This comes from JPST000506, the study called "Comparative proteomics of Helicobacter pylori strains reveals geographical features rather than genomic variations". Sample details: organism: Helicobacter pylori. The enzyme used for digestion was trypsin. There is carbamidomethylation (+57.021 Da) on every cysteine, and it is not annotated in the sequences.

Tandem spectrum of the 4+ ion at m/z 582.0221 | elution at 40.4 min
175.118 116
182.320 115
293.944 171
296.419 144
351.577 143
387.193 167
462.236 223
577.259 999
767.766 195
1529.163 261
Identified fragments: 175.118 (y1 +R), 462.236 (y4 +TAD), 577.259 (y5 +D), 387.193 (y7-18^2+)
Likeliest peptide: PHIQSSHSNHFDFTIDTADR - 60%
Measured neutral mass: 2324.059 Da